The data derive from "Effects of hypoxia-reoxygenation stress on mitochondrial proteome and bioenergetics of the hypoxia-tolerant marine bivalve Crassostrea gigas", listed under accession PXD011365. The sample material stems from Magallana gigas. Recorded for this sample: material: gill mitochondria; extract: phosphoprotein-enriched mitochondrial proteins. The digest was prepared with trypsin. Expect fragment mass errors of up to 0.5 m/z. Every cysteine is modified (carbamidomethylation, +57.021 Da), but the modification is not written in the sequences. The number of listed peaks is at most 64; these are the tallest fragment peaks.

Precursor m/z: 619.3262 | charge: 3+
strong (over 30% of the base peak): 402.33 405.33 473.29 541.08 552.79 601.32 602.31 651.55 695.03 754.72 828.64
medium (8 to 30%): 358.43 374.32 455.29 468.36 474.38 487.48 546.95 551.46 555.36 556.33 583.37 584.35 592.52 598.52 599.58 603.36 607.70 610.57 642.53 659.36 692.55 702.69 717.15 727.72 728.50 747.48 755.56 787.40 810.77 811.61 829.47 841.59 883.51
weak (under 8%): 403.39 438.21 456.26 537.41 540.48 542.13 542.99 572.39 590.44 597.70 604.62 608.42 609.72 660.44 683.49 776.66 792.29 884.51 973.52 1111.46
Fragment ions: y3 +NLR = 402.33 | y4 +A = 473.29 | y5 +W = 659.36 | y6 +Q = 787.40 | y8 +GE = 973.52 | y8(2+) = 487.48 | y9(2+) +Q = 551.46 | y11(2+) +SL = 651.55 | y12(2+) +S = 695.03 | y15(2+) +PGL = 828.64 | b5 = 468.36 | b6 +S = 555.36 | b9 +SLQ = 883.51 | b13(2+) = 692.55 | b16(2+) +ANL = 841.59 | y4-H2O = 455.29 | b6-H2O = 537.41 | b12-H2O(2+) = 590.44 | b13-H2O(2+) = 683.49 | y3 M+1 = 403.39 | y4 M+1 = 474.38 | b6 M+1 = 556.33 | y5 M+1 = 660.44 | b9 M+1 = 884.51
Ranking:
1. LSPGLSSLQGEQWANLR, very high, 99%
Modifications: none; Explained intensity: 36%; Bond coverage: 10 of 16